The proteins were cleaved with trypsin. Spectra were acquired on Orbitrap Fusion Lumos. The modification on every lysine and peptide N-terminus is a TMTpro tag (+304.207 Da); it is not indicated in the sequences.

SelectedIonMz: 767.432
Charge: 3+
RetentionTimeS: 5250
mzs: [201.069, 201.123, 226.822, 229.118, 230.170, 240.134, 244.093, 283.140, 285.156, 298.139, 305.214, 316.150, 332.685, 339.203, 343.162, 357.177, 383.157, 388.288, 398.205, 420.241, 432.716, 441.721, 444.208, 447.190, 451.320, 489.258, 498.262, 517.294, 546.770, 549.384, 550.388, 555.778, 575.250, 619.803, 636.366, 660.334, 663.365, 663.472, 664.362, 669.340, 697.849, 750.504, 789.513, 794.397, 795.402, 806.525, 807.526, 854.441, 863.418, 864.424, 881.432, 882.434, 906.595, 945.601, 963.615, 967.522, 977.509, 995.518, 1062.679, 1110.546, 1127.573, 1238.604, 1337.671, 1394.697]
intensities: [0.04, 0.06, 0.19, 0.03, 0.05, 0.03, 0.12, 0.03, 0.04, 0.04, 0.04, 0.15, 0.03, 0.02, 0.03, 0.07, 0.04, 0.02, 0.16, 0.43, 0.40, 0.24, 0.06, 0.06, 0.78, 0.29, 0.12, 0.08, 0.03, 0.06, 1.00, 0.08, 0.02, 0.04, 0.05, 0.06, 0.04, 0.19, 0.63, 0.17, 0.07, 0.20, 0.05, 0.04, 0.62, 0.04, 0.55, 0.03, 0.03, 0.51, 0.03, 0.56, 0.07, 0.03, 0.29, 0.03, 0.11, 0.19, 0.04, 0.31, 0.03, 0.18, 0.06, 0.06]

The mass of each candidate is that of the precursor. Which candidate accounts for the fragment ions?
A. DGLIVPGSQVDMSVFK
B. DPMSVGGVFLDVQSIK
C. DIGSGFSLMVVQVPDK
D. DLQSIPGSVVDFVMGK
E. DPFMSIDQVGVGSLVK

DPFMSIDQVGVGSLVK, listed as E. A count of matched b and y ions gives 2 for A, 3 for B, 2 for C, 2 for D and 18 for E.

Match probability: 0.99
Fragment matches:
451.320  y1+
550.388  y2+
663.472  y3+
750.504  y4+
807.526  y5+
906.595  y6+
963.615  y7+
1062.679  y8+
420.241  b1+
517.294  b2+
664.362  b3+
795.402  b4+
882.434  b5+
995.518  b6+
1110.546  b7+
1238.604  b8+
1337.671  b9+
1394.697  b10+
789.513  y5-H2O+
945.601  y7-H2O+
864.424  b5-H2O+
977.509  b6-H2O+
636.366  a3+
854.441  a5+
967.522  a6+
201.123  int. SI
229.118  int. ID
244.093  int. DQ
285.156  int. QVG
298.139  int. SID-H2O
316.150  int. SID
343.162  int. DQV
357.177  int. IDQ
444.208  int. SIDQ
447.190  int. MSID
305.214  cleaved tag